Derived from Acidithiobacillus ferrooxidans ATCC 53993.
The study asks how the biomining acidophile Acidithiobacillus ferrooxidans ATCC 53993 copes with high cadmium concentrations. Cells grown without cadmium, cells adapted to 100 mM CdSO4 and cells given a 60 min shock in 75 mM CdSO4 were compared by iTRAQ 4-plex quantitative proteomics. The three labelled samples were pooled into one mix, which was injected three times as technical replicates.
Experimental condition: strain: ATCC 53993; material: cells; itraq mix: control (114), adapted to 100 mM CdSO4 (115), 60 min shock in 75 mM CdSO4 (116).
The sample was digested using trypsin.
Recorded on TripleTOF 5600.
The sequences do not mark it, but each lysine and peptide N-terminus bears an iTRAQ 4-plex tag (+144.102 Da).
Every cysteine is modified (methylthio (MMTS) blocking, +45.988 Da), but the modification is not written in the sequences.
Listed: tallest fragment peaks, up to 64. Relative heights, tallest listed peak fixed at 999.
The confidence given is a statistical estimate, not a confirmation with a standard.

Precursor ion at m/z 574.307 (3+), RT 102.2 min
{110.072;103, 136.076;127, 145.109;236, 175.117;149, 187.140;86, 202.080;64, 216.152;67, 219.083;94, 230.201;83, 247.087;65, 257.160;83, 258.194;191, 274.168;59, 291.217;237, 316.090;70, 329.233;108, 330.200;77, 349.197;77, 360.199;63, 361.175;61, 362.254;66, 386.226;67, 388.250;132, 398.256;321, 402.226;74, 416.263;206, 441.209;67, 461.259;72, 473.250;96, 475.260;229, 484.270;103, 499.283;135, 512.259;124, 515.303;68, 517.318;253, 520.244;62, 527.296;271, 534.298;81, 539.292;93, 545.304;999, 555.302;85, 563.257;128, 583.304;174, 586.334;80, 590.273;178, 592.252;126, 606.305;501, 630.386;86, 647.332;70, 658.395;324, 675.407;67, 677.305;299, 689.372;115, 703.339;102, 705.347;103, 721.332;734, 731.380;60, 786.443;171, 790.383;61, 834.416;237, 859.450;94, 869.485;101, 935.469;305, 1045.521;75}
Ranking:
1. IASELQTIDMSNVR 99%
Theoretical neutral mass: 1719.8947 Da | Bond coverage: 11 of 13 | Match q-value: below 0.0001 | Neutral mass: 1719.899 Da | Order taken from the database: S11-V13
Assigned peaks: 175.12 y1, 475.26 y4, 606.31 y5, 721.33 y6, 361.18 y6^2, 834.42 y7, 935.47 y8, 258.19 b1, 329.23 b2, 416.26 b3, 545.30 b4, 658.40 b5, 786.44 b6, 257.16 y2-NH3, 1045.52 y9-H2O, 398.26 b3-H2O, 527.30 b4-H2O, 869.49 b7-H2O, 230.20 a1, 219.08 internal-MS, 145.11 cleaved tag